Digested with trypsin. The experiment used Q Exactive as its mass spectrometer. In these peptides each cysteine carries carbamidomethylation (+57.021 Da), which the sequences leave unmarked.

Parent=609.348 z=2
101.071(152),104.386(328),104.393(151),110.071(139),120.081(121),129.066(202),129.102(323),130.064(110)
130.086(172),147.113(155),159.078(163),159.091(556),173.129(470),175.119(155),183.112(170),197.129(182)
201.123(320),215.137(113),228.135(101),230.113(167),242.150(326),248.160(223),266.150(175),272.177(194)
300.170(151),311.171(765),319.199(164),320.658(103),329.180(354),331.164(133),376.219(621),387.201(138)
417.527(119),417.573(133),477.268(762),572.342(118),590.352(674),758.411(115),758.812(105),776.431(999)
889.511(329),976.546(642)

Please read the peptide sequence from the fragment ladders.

The neutral mass of the precursor (m/z 609.348, 2+) is 1216.681 Da.

Stepping through the y ions from the C-terminus, beginning from water plus a proton (19.018):
y1 147.113: +128.095 = K
y2 248.160: +101.047 = T
y3 319.199: +71.039 = A
y4 376.219: +57.020 = G
y5 477.268: +101.049 = T
y6 590.352: +113.084 = L/I
y7 776.431: +186.079 = W
y8 889.511: +113.080 = L/I
y9 976.546: +87.035 = S
How far from the last y ion to MH+? 241.14 = a gap consistent with L/I + Q

The b ladder begins at 1.007 (a proton) and is read from the N-terminus:
b? 129.066: +128.059 = a gap consistent with Q, or A + G
b? 242.150: +113.084 = L/I
b? 329.180: +87.030 = S

Sequence with mass gaps: [128.059 Da]LSLWLTGATK. L = Leu or Ile.

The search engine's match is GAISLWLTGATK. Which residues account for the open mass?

128.059 = GA (calculated 128.059)
Its calculated mass is 1216.682 Da, and the precursor gives 1216.681.

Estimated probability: 99%
Peaks accounted for: {"101.07": "a2+", "129.07": "b2+", "129.10": "y1-H2O+", "130.09": "y1-NH3+", "147.11": "y1+", "159.08": "TG internal", "159.09": "W immonium", "173.13": "IS-CO internal", "183.11": "IS-H2O internal", "197.13": "LT-H2O internal", "201.12": "IS internal", "215.14": "LT internal", "230.11": "TGA internal", "242.15": "b3+", "248.16": "y2+", "272.18": "LW-CO internal", "300.17": "LW internal", "311.17": "b4-H2O+", "319.20": "y3+", "329.18": "b4+", "331.16": "TGAT internal", "376.22": "y4+", "387.20": "SLW internal", "477.27": "y5+", "572.34": "y6-H2O+", "590.35": "y6+", "776.43": "y7+", "889.51": "y8+", "976.55": "y9+"}